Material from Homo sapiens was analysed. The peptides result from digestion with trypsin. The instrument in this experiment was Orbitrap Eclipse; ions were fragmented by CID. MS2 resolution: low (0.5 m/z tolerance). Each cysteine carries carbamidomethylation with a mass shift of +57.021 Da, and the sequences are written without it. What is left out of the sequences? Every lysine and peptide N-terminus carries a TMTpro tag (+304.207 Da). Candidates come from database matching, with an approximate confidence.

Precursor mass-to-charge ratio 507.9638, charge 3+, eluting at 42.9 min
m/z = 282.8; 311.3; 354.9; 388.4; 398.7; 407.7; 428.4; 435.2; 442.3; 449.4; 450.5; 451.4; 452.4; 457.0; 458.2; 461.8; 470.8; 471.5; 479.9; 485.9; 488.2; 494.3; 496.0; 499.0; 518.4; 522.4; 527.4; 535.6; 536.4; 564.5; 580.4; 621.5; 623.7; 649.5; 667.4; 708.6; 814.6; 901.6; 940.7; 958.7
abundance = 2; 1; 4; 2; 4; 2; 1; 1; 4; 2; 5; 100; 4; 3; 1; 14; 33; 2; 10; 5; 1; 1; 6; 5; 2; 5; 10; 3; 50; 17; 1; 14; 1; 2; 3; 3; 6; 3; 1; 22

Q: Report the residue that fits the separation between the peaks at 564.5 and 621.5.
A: They sit 57.0 apart, and that matches glycine (G) (residue mass 57.0).

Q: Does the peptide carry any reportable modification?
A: No modifications to list.

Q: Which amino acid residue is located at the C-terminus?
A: Lysine (K)

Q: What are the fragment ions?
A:
y2	564.5
y2++	282.8
y3	621.5
y4	708.6
y4++	354.9
y7++	522.4
b4	667.4
b5	814.6
b6	901.6
b7	958.7
b7++	479.9
b8++	536.4
b4-H2O	649.5
b7-H2O++	470.8
b8-H2O++	527.4

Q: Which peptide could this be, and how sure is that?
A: SSSTFSGIK
Chance of being right: 0.99